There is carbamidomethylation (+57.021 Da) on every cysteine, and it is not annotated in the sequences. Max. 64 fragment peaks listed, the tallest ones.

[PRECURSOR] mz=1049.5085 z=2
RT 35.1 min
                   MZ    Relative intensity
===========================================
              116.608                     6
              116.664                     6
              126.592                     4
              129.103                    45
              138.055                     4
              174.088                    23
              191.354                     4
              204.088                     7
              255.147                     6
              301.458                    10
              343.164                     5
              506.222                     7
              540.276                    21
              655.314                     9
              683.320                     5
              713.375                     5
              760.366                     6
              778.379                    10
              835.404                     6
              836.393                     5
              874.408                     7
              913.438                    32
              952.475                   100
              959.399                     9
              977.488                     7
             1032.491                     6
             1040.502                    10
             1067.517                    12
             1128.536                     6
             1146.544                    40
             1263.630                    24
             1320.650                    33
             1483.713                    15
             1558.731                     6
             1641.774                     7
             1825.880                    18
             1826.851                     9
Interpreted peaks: y4 at 540.276, y5 +D at 655.314, y8 +PTV at 952.475, y9 +D at 1067.517, y11 +PV at 1263.630, y12 +G at 1320.650, y13 +Y at 1483.713, y15 +GT at 1641.774, y17 +PS at 1825.880, y17++ at 913.438, y18++ +K at 977.488, b8 at 778.379, b9 +G at 835.404, b12 +PVD at 1146.544, b16 at 1558.731, b3-H2O at 255.147, b8-H2O at 760.366, b12-H2O at 1128.536, prec-H2O++ at 1040.502, internal PSGT at 343.164
Leading candidate: GSKPSGTYGPVDPTVDTTYR (99%)
Mods: none; Formula: C91H140N24O33; Calculated mass: 2097.0015 Da; Mass error: +0.5 ppm; Intensity explained: 70%; Backbone bonds with an ion: 10 of 19; From protein: Beta-hexosaminidase (hexa, A0A8M9PGT9); Residues: 285-304; Stretches of unproven order: G1-S2, P4-S5, G6-T7, P10-V11, P13-V15, T17-R20

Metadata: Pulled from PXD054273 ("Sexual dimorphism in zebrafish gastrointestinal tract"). Sample from Danio rerio. Experimental condition: material: gastrointestinal tract. The protease used was trypsin. Precursors were fragmented using HCD; instrument: Q Exactive HF.